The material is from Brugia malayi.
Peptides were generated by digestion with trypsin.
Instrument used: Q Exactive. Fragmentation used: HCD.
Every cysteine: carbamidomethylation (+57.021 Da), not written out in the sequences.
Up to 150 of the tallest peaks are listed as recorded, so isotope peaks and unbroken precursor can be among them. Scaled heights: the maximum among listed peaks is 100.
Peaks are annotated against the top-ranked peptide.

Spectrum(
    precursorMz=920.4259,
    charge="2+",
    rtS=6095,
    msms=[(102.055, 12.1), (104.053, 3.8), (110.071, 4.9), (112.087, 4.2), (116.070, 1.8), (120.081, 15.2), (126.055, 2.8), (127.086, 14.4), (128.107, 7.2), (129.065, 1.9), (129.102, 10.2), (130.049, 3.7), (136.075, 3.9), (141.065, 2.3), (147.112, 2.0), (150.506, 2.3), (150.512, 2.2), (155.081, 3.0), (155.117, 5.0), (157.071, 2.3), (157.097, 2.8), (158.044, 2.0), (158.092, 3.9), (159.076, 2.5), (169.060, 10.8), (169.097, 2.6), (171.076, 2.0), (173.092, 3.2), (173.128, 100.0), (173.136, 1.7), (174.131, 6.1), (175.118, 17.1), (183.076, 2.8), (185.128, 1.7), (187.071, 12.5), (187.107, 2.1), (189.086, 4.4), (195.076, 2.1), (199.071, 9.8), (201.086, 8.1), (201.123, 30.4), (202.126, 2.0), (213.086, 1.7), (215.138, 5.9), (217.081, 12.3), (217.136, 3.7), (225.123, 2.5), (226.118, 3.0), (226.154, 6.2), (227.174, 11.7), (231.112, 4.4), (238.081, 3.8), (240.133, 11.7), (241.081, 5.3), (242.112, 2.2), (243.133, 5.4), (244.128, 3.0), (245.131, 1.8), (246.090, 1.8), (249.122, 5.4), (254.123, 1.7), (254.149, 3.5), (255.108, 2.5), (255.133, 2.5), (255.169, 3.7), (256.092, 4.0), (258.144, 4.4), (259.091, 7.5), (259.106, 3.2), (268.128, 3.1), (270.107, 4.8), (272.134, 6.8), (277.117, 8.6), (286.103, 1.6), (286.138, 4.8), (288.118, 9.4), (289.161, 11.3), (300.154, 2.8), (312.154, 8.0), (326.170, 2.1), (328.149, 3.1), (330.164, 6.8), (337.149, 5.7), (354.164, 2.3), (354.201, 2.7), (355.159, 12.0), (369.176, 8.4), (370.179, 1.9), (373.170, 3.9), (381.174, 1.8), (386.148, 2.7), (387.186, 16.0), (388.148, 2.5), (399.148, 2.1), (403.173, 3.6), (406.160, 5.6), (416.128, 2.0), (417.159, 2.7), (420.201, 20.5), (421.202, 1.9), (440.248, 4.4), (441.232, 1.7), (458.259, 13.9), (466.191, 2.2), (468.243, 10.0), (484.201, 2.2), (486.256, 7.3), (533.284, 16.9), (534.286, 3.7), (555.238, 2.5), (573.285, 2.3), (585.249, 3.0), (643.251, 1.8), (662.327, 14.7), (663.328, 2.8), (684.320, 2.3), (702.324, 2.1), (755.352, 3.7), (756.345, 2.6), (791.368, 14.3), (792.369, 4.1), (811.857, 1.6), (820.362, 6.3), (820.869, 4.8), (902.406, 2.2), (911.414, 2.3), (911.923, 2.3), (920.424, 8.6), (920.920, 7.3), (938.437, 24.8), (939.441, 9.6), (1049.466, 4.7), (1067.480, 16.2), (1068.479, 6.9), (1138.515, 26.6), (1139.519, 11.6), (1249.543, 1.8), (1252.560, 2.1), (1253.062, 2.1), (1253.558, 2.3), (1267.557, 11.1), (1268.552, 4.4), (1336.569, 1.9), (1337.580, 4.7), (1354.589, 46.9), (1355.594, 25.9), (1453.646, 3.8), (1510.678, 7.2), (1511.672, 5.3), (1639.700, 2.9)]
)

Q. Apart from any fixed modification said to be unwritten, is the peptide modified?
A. No, nothing to report.

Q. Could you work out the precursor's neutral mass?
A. 1838.837 Da [(m/z − 1.00728) × 2].

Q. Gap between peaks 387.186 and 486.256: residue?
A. The interval measures 99.070 and matches valine (V), residue mass 99.068.

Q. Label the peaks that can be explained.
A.
  102.055 immonium E
  104.053 immonium M
  112.087 immonium R-NH3
  120.081 immonium F
  129.102 GV-CO internal
  157.097 GV internal
  158.092 y1-NH3
  159.076 EG-CO internal
  169.060 EG-H2O internal
  169.097 VS-H2O internal
  173.092 EA-CO internal
  173.128 a2
  174.131 a2 13C
  175.118 y1
  183.076 EA-H2O internal
  187.071 EG internal
  187.107 VS internal
  189.086 SE-CO internal
  199.071 SE-H2O internal
  201.086 EA internal
  201.123 b2
  202.126 b2 13C
  215.138 IE-CO internal
  217.081 SE internal
  217.136 IM-CO internal
  225.123 IE-H2O internal
  226.118 GVS-H2O internal
  241.081 EE-H2O internal
  243.133 IE internal
  244.128 GVS internal
  245.131 IM internal
  246.090 MN internal
  249.122 EF-CO internal
  259.091 EE internal
  259.106 EF-H2O internal
  268.128 EGV-H2O internal
  270.107 SEA-H2O internal
  272.134 y2-NH3
  277.117 EF internal
  286.138 EGV internal
  288.118 SEA internal
  289.161 y2
  300.154 IEG internal
  312.154 b3-H2O
  330.164 b3
  369.176 b4-H2O
  370.179 b4-H2O 13C
  373.170 EGVS internal
  387.186 b4
  388.148 EFE-H2O internal
  403.173 y3-NH3
  406.160 EFE internal
  417.159 SEAE internal
  420.201 y3
  421.202 y3 13C
  458.259 a5
  468.243 b5-H2O
  486.256 b5
  533.284 y4
  534.286 y4 13C
  573.285 b6
  662.327 y5
  663.328 y5 13C
  684.320 b7-H2O
  702.324 b7
  755.352 b8-H2O
  791.368 y6
  792.369 y6 13C
  811.857 y14-NH3++
  820.362 y14++
  820.869 y14++ 13C
  902.406 b9
  911.414 p-H2O++
  911.923 p-H2O++ 13C
  920.424 p++
  920.920 p++ 13C
  938.437 y7
  939.441 y7 13C
  1049.466 b10
  1067.480 y8
  1068.479 y8 13C
  1138.515 y9
  1139.519 y9 13C
  1249.543 y10-H2O
  1267.557 y10
  1268.552 y10 13C
  1336.569 y11-H2O
  1354.589 y11
  1355.594 y11 13C
  1453.646 y12
  1510.678 y13
  1511.672 y13 13C

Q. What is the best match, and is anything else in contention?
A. SIEGVSEAEFEEIMNR
ID confidence: very high

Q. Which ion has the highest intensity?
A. You are looking at a2 at m/z 173.128, which corresponds to the first 2 residues (SI), charge 1+, minus CO.

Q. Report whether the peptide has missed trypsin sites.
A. It has none.